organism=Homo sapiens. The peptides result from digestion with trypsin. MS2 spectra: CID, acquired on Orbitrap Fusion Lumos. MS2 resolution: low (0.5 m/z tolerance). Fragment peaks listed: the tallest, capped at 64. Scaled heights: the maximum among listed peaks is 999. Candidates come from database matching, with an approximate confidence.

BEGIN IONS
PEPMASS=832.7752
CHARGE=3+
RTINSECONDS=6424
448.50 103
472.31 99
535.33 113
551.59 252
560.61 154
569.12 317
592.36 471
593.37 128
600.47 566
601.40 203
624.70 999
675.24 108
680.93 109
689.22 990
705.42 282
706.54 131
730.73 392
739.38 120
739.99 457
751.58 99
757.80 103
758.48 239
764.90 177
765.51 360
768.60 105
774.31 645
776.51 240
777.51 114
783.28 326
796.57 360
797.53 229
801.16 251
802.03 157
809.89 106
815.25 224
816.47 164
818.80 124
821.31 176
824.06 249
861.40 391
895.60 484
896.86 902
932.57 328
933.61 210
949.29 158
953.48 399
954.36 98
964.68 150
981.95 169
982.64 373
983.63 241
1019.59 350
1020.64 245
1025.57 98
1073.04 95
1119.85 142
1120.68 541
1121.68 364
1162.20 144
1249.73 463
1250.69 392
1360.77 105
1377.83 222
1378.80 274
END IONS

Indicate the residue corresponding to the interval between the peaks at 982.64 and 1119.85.
Between the peaks lies a gap of 137.21, matching histidine (H), for which the residue mass is 137.06.

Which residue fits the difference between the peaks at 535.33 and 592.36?
The distance between the peaks is 57.03, which fits the residue mass of glycine (G), 57.02.

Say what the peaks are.
| m/z | ion |
|---|---|
| 535.33 | y4 |
| 592.36 | y5 |
| 705.42 | y6 |
| 776.51 | y7 |
| 932.57 | y9 |
| 1019.59 | y10 |
| 1120.68 | y11 |
| 1249.73 | y12 |
| 1377.83 | y13 |
| 757.80 | y14^2 |
| 949.29 | y18^2 |
| 472.31 | b2 |
| 600.47 | b3 |
| 796.57 | b5 |
| 895.60 | b6 |
| 982.64 | b7 |
| 1119.85 | b8 |
| 739.38 | b11^2 |
| 783.28 | b12^2 |
| 861.40 | b14^2 |
| 896.86 | b15^2 |
| 953.48 | b16^2 |
| 1360.77 | y13-17 |
| 964.68 | b7-18 |
| 689.22 | b10^2 or y13^2 |
| 593.37 | y5 13C |
| 601.40 | b3 13C |
| 706.54 | y6 13C |
| 777.51 | y7 13C |
| 797.53 | b5 13C |
| 933.61 | y9 13C |
| 983.63 | b7 13C |
| 1020.64 | y10 13C |
| 1121.68 | y11 13C |
| 1250.69 | y12 13C |

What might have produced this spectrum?
* [TMT6plex]-ELQPVVSHQETSVGALGSLC[Carbamidomethyl]R	very high, 99%

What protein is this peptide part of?
Protein PIMREG (PIMREG, Q9BSJ6), residues 28 to 48.

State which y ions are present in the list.
y4, y5, y6, y7, y9, y10, y11, y12, y13, y14 and y18.